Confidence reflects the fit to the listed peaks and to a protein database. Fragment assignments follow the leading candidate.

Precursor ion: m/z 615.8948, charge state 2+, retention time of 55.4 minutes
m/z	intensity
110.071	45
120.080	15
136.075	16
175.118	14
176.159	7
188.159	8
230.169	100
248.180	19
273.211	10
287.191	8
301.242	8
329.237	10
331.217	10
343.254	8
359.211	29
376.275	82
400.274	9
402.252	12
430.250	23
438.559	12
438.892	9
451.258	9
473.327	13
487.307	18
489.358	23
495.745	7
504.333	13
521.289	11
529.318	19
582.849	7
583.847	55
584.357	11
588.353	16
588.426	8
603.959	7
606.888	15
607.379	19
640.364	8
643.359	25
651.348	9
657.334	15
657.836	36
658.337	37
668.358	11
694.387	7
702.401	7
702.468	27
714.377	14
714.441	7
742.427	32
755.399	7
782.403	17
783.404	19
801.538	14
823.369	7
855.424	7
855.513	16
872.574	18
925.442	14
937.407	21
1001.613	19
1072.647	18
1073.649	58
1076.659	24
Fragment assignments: tag ion = 230.169; a(1) = 331.217; b(1) = 359.211; y(1) = 376.275; a(2) = 402.252; b(2) = 430.250; y(2) = 489.358; b(3) = 529.318; y(3) = 588.426; prec-H2O++ = 606.888; prec-NH3++ = 607.379; b(4) = 643.359; y(4) = 702.468; b(5) = 742.427; y(5) = 801.538; b(6) = 855.513; y(6) = 872.574
Assignment: [TMT6plex]-EAVNVLK[TMT6plex]
P(correct): 0.99
Next best: none close
Mods: a TMT 6/10/11-plex tag on the N-terminus and a TMT 6/10/11-plex tag on K7
Formula: C50[13C]8H101N11[15N]2O15
Calculated monoisotopic mass: 1229.7749 Da
Intensity explained: 39%
Bond coverage: 6 of 6
Neutral mass: 1229.775 Da
Apparently also in the isolation window: [TMT6plex]-GYAFNHSADFETVR/3 at m/z 614.97, with y(1) = 175.118; b(3) = 521.289; y(5) = 651.348; b(4) = 668.358; b(5) = 782.403

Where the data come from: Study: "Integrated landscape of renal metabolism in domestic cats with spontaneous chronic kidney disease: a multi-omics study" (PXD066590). The material is from Felis catus. The protein sample was treated with trypsin for digestion. Data were collected on Orbitrap Fusion Lumos.